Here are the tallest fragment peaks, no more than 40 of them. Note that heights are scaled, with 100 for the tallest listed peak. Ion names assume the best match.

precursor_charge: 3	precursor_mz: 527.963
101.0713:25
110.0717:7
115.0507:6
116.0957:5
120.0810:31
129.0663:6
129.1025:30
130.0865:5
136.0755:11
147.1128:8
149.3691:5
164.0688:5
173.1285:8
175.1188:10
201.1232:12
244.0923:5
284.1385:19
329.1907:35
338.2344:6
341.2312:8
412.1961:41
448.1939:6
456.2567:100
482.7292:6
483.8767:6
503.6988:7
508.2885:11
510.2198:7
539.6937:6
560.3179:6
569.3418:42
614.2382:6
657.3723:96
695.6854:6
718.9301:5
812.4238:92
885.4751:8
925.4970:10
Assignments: 147.1128 y_1, 560.3179 y_4, 657.3723 y_5, 329.1907 y_5^2+, 885.4751 y_7, 341.2312 b_3, 456.2567 b_4, 569.3418 b_5, 812.4238 b_7, 925.4970 b_8, 129.1025 y_1-H2O, 130.0865 y_1-NH3, 244.0923 internal QD, 284.1385 internal PW, 412.1961 internal PWQ, 101.0713 imm(Q)
Proposed peptide: RALDLQDLPWQVK, very strong
PTMs: none; Chemical formula: C72H116N20O20; Bonds covered: 8 of 12; Protein match: Vitamin K-dependent protein Z (EGK_09477, G7NJN3); Protein positions: 205-217; Taxon: Macaca mulatta; Precursor neutral mass: 1580.867 Da

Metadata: Sample origin: Macaca mulatta. The peptides come from proteins digested with trypsin. Acquired on Q Exactive with HCD.